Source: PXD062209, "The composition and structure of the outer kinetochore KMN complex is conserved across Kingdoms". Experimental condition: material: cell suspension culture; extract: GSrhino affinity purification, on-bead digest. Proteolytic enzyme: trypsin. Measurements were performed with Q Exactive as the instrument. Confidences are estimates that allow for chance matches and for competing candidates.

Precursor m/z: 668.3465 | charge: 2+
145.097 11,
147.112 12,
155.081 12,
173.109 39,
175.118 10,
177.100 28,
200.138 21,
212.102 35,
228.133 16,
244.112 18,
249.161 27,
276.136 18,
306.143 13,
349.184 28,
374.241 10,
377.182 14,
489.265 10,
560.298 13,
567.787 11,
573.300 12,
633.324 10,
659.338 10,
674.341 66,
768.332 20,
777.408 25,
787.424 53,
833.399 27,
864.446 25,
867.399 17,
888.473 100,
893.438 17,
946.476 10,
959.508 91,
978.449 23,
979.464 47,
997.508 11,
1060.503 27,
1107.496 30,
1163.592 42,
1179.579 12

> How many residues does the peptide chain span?
Length: 13 residues.

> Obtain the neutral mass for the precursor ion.
The neutral mass is 1334.678 Da, from (m/z − 1.00728) × 2.

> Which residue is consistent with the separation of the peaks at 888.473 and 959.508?
Delta = 71.035; match: alanine (A) (residue mass 71.037).

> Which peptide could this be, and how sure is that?
ATGFATINADNLK
Certainty: 0.99
Close rivals: none in contention

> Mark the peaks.
147.112: y1
374.241: y3
489.265: y4
560.298: y5
674.341: y6
787.424: y7
888.473: y8
959.508: y9
1163.592: y11
377.182: b4
573.300: y11-H2O++
155.081: b2-H2O
212.102: b3-H2O
145.097: a2
349.184: a4
659.338: precursor-H2O++
200.138: IN-CO internal
228.133: IN internal
306.143: TGF internal

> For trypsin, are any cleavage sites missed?
It has none.